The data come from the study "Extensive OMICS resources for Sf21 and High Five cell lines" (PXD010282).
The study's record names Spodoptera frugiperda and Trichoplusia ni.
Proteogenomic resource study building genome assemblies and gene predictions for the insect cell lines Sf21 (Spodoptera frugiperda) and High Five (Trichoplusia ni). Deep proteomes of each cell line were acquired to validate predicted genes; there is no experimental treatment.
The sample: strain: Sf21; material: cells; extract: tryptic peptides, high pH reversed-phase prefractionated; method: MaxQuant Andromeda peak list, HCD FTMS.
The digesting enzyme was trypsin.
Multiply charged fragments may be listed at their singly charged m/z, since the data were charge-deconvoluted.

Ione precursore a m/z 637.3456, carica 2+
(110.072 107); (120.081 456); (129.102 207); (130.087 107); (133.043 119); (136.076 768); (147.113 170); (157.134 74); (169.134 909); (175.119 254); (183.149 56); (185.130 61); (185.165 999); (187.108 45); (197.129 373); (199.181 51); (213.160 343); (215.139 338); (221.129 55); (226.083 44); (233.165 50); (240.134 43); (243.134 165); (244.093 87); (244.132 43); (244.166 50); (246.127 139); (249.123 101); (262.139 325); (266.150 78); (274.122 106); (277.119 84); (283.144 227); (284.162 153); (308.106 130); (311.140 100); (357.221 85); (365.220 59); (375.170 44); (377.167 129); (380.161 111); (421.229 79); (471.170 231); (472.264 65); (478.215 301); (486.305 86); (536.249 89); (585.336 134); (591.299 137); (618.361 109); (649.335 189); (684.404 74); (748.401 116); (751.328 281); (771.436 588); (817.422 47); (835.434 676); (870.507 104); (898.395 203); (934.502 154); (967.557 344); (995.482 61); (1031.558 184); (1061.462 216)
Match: LEPVSVLDM(ox)VR
Est. probability: 99%
Error: +1.5 ppm
Explained intensity: 29%
Backbone bonds with an ion: 7 of 10
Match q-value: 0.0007
Neutral mass: 1272.677 Da
Residues the ladder does not order: L1-E2, D8-V10
Interpreted peaks: 175.119: y1, 215.139: a2, 243.134: b2, 357.221: y3-CH4SO, 536.249: y4, 585.336: y5-CH4SO, 649.335: y5, 684.404: y6-CH4SO, 748.401: y6, 771.436: y7-CH4SO, 817.422: y7-H2O, 835.434: y7, 870.507: y8-CH4SO, 934.502: y8, 967.557: y9-CH4SO, 1031.558: y9